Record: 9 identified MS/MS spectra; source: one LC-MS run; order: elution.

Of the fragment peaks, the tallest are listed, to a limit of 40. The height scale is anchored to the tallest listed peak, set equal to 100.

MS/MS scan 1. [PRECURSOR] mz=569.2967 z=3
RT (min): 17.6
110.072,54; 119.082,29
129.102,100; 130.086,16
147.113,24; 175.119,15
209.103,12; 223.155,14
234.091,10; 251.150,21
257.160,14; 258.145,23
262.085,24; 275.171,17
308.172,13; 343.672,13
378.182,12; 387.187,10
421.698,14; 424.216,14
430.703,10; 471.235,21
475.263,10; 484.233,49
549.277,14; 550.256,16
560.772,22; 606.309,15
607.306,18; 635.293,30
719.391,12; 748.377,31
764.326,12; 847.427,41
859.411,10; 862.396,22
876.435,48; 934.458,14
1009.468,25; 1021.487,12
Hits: {"TKEHTDKFLETTQK": 0.90}
Peak assignments: imm H = 110.072; y1-H2O = 129.102; y1-NH3 = 130.086; y1 = 147.113; y2-H2O = 257.160; y2-NH3 = 258.145; y2 = 275.171; y5 = 606.309; y6 = 719.391
Likely interfering peptide: TC[+57.0215]QLC[+57.0215]QTAR/2 at m/z 569.26, with y1 = 175.119; b2 = 262.085; y4 = 475.263; y5 = 635.293; y6 = 748.377; y7 = 876.435

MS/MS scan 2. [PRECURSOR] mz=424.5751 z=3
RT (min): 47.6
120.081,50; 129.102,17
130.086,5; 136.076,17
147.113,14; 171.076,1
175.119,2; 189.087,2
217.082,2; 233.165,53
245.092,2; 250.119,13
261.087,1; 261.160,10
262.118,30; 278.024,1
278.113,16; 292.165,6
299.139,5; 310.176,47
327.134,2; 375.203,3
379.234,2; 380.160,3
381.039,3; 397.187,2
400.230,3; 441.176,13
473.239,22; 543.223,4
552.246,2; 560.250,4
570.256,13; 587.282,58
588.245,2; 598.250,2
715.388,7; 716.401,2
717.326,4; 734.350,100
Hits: {"TDIVKPAFPQR": 0.90}
Peak assignments: imm F = 120.081; y1 = 175.119; a2 = 189.087; b2 = 217.082; y3 = 400.230; y6 = 715.388

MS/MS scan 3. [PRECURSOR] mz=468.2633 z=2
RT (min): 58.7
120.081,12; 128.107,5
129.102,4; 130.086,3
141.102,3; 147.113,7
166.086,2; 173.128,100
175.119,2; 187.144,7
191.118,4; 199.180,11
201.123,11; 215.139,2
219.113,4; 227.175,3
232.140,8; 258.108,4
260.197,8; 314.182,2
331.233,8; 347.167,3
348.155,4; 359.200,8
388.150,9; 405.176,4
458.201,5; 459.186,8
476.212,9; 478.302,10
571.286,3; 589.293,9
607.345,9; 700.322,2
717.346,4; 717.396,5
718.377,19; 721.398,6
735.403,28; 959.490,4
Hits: {"SIQEFALK": 0.99}
Peak assignments: imm F = 120.081; y1-H2O = 129.102; y1-NH3 = 130.086; y1 = 147.113; a2 = 173.128; internal FA-CO = 191.118; b2 = 201.123; internal FA = 219.113; internal QE = 258.108; y2 = 260.197; y3 = 331.233; internal EFA = 348.155; y6-H2O²⁺ = 359.200; internal QEF = 405.176; internal QEFA = 476.212; y4 = 478.302; y5 = 607.345; y6-H2O = 717.396; y6-NH3 = 718.377; y6 = 735.403

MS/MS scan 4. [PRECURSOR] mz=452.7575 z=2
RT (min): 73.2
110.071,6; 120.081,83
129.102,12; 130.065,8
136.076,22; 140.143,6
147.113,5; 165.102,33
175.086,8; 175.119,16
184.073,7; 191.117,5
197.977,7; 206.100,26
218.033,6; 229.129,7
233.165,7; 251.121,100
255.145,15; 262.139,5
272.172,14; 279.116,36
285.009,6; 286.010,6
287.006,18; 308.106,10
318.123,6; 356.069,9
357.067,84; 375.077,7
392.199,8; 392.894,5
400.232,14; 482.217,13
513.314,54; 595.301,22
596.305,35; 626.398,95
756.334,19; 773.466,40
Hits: {"MFLLQPR": 0.99}
Peak assignments: imm F = 120.081; y1 = 175.119; a2 = 251.121; y2-NH3 = 255.145; y2 = 272.172; b2 = 279.116; b3 = 392.199; y3 = 400.232; y4 = 513.314; y5 = 626.398; y6 = 773.466

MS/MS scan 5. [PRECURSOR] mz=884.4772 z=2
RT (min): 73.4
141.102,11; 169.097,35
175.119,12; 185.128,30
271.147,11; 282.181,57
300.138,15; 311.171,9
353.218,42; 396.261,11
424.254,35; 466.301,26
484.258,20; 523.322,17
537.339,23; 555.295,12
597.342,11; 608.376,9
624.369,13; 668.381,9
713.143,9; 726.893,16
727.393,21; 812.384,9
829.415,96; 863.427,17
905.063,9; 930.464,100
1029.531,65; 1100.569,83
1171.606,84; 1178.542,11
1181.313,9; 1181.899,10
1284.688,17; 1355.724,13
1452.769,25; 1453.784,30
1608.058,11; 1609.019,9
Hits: {"LAMPALAAVTPGEK[+114.0429]ER": 0.99}
Peak assignments: internal PA-CO = 141.102; internal PA = 169.097; y1 = 175.119; b2 = 185.128; internal PAL = 282.181; internal AMP = 300.138; internal PALA = 353.218; internal PALAA = 424.254; b5 = 484.258; internal PALAAV = 523.322; b6 = 597.342; b7 = 668.381; y13²⁺ = 726.893; y13²⁺ isotope = 727.393; y6-NH3 = 812.384; y6 = 829.415; y7 = 930.464; y8 = 1029.531; y9 = 1100.569; y10 = 1171.606; y11 = 1284.688; y12 = 1355.724; y13 = 1452.769; y13 isotope = 1453.784

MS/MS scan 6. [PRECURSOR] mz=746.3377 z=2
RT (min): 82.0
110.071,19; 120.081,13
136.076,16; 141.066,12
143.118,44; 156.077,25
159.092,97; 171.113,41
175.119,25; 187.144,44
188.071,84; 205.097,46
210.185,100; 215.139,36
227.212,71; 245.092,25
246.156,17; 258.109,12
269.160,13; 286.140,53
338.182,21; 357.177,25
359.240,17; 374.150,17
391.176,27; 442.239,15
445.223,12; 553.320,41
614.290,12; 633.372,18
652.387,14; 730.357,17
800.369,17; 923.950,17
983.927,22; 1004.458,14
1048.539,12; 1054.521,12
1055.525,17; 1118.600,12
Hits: {"VADAMK[+114.0429]AQGDWW": 0.99}
Peak assignments: a2 = 143.118; imm W = 159.092; b2 = 171.113; y1 = 205.097; internal ADA = 258.109; b3 = 286.140; b4 = 357.177; y2 = 391.176; internal K[+114.0429]AQ = 442.239; internal AMK[+114.0429] = 445.223; b6 = 730.357; y7 = 1004.458

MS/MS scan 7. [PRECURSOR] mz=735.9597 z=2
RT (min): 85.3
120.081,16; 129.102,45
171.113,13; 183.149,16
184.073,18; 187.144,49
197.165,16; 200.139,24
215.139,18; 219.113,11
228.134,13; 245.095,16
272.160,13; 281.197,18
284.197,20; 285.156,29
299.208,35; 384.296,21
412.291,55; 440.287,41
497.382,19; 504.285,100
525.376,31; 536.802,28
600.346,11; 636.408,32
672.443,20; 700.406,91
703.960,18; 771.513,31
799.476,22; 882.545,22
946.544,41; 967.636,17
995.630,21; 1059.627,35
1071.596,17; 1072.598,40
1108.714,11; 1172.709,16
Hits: {"KAVIIFVPVPM[+15.9949]LK": 0.99}
Peak assignments: imm F = 120.081; y1-H2O = 129.102; internal AV = 171.113; b2 = 200.139; internal PM[+15.9949] = 245.095; b3-H2O = 281.197; internal AVI = 284.197; b3 = 299.208; a4 = 384.296; b4 = 412.291; y4-CH4SO = 440.287; a5 = 497.382; y4 = 504.285; b5 = 525.376; y6-CH4SO = 636.408; b6 = 672.443; y6 = 700.406; p-CH4SO²⁺ = 703.960; b7 = 771.513; y7 = 799.476; y8-CH4SO = 882.545; y8 = 946.544; b9 = 967.636; y9-CH4SO = 995.630; y9 = 1059.627; y10-CH4SO = 1108.714; y10 = 1172.709

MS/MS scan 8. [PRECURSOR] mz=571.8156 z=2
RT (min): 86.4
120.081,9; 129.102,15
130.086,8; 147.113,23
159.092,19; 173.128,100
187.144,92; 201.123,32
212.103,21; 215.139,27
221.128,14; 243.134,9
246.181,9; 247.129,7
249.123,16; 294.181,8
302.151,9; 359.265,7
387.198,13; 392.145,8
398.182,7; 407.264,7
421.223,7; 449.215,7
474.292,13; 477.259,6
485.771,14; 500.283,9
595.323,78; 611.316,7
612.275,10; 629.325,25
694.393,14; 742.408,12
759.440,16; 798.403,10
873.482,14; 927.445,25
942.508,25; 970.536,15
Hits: {"TVTFVPGFFK": 0.99}
Peak assignments: imm F = 120.081; y1-H2O = 129.102; y1-NH3 = 130.086; y1 = 147.113; a2 = 173.128; b2 = 201.123; y2 = 294.181; internal PGF = 302.151; internal PGFF = 449.215; y5 = 595.323; y6 = 694.393; y8 = 942.508

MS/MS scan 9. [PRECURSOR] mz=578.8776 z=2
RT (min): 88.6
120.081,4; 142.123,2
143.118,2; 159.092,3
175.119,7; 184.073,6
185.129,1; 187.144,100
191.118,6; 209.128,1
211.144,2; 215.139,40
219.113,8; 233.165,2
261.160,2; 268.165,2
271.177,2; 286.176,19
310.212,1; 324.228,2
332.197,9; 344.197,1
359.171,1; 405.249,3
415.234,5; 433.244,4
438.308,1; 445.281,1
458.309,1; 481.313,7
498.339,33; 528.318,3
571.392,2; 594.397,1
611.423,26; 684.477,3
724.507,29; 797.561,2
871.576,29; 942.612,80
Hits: {"TIAFLLPLLR": 0.99}
Peak assignments: imm F = 120.081; y1 = 175.119; internal IA = 185.129; a2 = 187.144; internal AF-CO = 191.118; internal LP = 211.144; b2 = 215.139; internal AF = 219.113; internal FL-CO = 233.165; internal FL = 261.160; b3-H2O = 268.165; y2-NH3 = 271.177; b3 = 286.176; internal LLP = 324.228; internal IAF = 332.197; a4 = 405.249; b4-H2O = 415.234; b4 = 433.244; internal IAFL = 445.281; y4-NH3 = 481.313; y4 = 498.339; b5-H2O = 528.318; y5-NH3 = 594.397; y5 = 611.423; y6 = 724.507; y7 = 871.576; y8 = 942.612

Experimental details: Organism of origin: Phaffia rhodozyma. The sample: strain: CBS 6938; genotype: wild type; material: cells; time: 12 h culture; extract: K-ε-GG ubiquitin remnant peptide enrichment. Cleavage enzyme: trypsin. For these measurements the instrument was Q Exactive HF-X and fragmentation was done by HCD.